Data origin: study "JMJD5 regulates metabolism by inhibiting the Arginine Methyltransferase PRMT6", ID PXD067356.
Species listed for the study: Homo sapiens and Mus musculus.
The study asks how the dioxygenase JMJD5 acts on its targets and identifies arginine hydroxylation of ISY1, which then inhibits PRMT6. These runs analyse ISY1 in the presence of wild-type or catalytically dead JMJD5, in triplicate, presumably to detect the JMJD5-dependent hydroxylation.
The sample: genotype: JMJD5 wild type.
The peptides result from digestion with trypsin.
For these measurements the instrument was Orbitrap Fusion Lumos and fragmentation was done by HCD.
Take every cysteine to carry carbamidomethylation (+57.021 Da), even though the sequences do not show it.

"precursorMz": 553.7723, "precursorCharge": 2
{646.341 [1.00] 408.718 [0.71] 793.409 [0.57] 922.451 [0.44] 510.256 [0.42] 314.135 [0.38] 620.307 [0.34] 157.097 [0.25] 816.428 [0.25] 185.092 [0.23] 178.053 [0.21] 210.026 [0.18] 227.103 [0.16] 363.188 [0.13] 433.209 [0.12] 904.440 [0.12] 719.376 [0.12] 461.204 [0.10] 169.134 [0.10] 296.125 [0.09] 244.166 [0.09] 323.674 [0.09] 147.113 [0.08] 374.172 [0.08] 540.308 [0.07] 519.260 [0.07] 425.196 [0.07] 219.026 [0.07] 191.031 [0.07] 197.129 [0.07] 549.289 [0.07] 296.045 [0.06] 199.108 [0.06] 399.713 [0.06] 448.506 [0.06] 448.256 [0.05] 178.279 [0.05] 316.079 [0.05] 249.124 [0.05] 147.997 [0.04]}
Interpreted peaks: 147.113 = y1 +K | 363.188 = y3 +SE | 549.289 = y5 +SV | 646.341 = y6 +P | 323.674 = y6^2 | 793.409 = y7 +F | 922.451 = y8 +E | 510.256 = y9^2 +P | 185.092 = b2 +SP | 314.135 = b3 +E | 461.204 = b4 +F | 904.440 = y8-18 | 296.125 = b3-18 | 157.097 = a2 | 433.209 = a4 | 199.108 = internal PE-28 | 227.103 = internal PE | 374.172 = internal PEF
Likeliest peptide: SPEFPSVSEK (99%)
Mods: none; Chemical formula: C49H75N11O18; Theoretical neutral mass: 1105.5292 Da; Explained intensity: 61%; Observed mass: 1105.530 Da; Order not shown by the fragments: S6-V7, S8-E9